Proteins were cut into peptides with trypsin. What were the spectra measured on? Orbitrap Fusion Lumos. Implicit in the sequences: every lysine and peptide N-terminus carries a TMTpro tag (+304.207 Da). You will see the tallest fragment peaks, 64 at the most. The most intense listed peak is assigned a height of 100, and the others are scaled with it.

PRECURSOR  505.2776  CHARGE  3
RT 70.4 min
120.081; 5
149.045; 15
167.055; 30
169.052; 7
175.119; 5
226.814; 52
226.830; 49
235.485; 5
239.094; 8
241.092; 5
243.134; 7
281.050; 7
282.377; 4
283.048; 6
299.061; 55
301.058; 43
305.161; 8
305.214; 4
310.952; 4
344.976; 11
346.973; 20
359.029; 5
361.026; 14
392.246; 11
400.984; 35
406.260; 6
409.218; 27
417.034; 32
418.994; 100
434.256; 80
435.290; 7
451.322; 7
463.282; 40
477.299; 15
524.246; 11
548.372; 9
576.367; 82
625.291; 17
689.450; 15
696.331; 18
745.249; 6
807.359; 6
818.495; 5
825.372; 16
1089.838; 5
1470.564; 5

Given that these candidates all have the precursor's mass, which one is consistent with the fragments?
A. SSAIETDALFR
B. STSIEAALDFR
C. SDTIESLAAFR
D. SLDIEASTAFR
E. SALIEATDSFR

E; SALIEATDSFR.

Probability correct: 99%
Ions assigned:
| m/z | ion |
|---|---|
| 120.08 | imm. F |
| 175.12 | y1 |
| 305.16 | y2-NH3 |
| 305.21 | tag ion |
| 392.25 | b1 |
| 409.22 | y3 |
| 435.29 | a2 |
| 463.28 | b2 |
| 524.25 | y4 |
| 548.37 | a3 |
| 576.37 | b3 |
| 625.29 | y5 |
| 689.45 | b4 |
| 696.33 | y6 |
| 807.36 | y7-H2O |
| 818.50 | b5 |
| 825.37 | y7 |